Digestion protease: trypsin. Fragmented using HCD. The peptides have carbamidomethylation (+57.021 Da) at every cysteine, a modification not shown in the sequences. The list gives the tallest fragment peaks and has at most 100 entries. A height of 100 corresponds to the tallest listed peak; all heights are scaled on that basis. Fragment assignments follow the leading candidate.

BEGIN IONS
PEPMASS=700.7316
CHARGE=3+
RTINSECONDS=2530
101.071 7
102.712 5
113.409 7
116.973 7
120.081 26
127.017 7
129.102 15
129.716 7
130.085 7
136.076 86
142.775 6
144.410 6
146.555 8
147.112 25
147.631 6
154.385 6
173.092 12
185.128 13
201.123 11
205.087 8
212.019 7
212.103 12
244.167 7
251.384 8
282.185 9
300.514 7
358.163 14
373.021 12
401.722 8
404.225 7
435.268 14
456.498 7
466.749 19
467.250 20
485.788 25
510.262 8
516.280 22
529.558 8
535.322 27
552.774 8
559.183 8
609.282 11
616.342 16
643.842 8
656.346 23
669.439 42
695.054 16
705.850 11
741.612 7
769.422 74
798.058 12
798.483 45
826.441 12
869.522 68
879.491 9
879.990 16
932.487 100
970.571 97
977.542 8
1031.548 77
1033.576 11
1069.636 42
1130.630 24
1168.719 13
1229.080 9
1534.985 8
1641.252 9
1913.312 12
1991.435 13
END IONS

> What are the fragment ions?
147.11 -> y1 +K, 669.44 -> y6, 798.48 -> y7 +E, 869.52 -> y8 +A, 435.27 -> y8^2, 970.57 -> y9 +T, 485.79 -> y9^2, 1069.64 -> y10 +V, 535.32 -> y10^2, 1168.72 -> y11 +V, 656.35 -> b5, 769.42 -> b6 +I, 932.49 -> b7 +Y, 466.75 -> b7^2, 1031.55 -> b8 +V, 516.28 -> b8^2, 1130.63 -> b9 +V, 616.34 -> b10^2 +T, 879.49 -> b15^2, 977.54 -> b17^2 +PV, 129.10 -> y1-H2O, 130.09 -> y1-NH3, 510.26 -> b4-NH3, 695.05 -> p-NH3^3, 173.09 -> int TA, 201.12 -> int VT, 136.08 -> imm Y, 467.25 -> b7^2 M+1, 879.99 -> b15^2 M+1

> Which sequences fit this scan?
(ac)-NTRLEIYVVTAEGLRPVK (0.99)

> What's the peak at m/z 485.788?
m/z 485.788, ion y9^2, the last 9 residues (TAEGLRPVK), charge 2+.

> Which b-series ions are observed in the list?
b5, b6, b7, b8, b9, b10, b15 and b17.

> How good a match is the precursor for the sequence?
-0.4 ppm, based on a calculated m/z of 700.7319.